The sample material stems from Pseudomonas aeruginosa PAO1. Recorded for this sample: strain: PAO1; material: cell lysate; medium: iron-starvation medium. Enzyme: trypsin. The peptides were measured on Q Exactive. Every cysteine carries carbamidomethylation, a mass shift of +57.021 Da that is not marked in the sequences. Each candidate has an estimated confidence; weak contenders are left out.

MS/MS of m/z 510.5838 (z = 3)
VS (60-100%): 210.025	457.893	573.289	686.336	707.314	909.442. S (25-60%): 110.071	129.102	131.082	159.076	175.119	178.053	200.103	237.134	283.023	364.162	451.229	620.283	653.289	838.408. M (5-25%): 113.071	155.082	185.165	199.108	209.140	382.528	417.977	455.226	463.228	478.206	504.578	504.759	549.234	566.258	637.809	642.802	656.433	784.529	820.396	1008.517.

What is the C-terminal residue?
It is arginine (R).

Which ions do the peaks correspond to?
immonium H (110.071), a2 (131.082), b2 (159.076), y1 (175.119), int(TP) (199.108), int(HV-CO) (209.140), int(HV) (237.134), int(PEH) (364.162), y3 (451.229), y8++ (455.226), y12+++ (457.893), int(PEHV) (463.228), parent-H2O+++ (504.578), y9++ (504.759), y4-NH3 (549.234), y4 (566.258), y10++ (573.289), y11++ (637.809), y5 (653.289), y12++ (686.336), y7-H2O (820.396), y7 (838.408), y8 (909.442), y9 (1008.517)

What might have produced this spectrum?
* GTPEHVAGKSDFER [0.99]